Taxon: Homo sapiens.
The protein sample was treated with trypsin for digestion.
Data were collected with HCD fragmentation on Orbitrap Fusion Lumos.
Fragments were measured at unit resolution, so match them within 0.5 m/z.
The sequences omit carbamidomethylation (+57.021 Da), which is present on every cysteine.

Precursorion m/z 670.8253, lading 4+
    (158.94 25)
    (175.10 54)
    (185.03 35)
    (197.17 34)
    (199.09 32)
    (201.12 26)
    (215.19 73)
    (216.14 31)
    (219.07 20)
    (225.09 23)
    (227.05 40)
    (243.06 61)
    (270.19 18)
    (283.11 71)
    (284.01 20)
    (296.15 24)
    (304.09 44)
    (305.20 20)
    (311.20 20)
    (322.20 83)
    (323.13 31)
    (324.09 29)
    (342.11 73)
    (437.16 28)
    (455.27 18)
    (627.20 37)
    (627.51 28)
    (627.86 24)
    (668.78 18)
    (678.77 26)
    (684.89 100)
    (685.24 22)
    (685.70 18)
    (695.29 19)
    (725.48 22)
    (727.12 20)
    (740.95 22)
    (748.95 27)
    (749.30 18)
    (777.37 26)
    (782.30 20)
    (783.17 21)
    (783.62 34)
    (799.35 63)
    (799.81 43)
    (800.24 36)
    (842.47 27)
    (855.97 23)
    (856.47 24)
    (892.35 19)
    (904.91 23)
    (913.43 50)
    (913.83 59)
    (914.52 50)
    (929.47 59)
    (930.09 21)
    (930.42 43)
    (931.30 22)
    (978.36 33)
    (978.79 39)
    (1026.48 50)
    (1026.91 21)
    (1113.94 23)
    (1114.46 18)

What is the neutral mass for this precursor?
The neutral mass is 2679.272 Da, from (m/z − 1.00728) × 4.

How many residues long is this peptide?
The peptide is 22 residues long.

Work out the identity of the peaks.
175.10: y_1
304.09: y_2
627.20: y_9++
748.95: y_11++
799.35: y_12++
855.97: y_13++
913.83: y_14++
978.36: y_15++
1026.48: y_16++
1113.94: y_18++
243.06: b_2
342.11: b_3
455.27: b_4
225.09: b_2-H2O
437.16: b_4-H2O
215.19: a_2
684.89: y_16+++ or y_10++

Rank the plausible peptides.
ELVLSSPEDLTQDFEEMKREER - 99%